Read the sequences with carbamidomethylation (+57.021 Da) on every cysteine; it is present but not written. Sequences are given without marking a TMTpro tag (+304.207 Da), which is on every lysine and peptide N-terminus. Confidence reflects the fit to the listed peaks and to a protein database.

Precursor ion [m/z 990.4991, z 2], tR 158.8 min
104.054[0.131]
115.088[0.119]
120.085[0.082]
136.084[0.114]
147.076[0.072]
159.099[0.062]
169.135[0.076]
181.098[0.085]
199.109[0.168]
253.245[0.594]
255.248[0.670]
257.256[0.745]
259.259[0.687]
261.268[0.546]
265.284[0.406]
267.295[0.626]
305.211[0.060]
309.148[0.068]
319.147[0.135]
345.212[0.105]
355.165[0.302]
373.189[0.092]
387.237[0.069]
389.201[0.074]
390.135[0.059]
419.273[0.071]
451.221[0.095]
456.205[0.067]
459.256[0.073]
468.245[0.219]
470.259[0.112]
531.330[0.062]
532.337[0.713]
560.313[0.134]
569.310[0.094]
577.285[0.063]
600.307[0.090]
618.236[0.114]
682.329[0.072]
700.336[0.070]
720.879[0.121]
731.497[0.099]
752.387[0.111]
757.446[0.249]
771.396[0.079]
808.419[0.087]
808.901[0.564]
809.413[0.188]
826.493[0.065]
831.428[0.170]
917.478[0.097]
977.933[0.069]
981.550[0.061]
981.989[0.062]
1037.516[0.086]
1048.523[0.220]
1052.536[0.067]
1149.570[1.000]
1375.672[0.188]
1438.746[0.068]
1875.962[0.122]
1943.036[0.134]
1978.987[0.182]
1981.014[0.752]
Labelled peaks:
m/z 831.428: y7
m/z 532.337: b2 +NI
m/z 757.446: b4 +PQ
m/z 917.478: b5 +C
m/z 1048.523: b6 +M
m/z 1149.570: b7 +T
m/z 1375.672: b9 +PE
m/z 459.256: y4-H2O
m/z 981.989: precursor-NH3++
m/z 373.189: int(QLM)
m/z 456.205: int(TPEQ)
m/z 468.245: int(PEQL)
m/z 618.236: int(PQCMT)
m/z 700.336: int(PEQLMT)
m/z 104.054: Imm-M
Top candidate: NIPQCMTPEQLMTL
Certainty: 80%

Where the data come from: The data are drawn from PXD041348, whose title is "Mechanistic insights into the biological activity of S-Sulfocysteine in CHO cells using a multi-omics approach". Sampled organism(s): Cricetulus griseus. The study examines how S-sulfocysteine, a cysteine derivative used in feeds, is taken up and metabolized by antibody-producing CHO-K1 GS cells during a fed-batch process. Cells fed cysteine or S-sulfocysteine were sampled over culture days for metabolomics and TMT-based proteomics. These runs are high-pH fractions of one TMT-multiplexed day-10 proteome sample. The sample: run type: fraction series; strain: CHO-K1 GS; material: cells; extract: tryptic peptides, high pH reversed-phase fraction; fraction: fraction 3. Cleavage enzyme: trypsin. For these measurements the instrument was timsTOF Pro.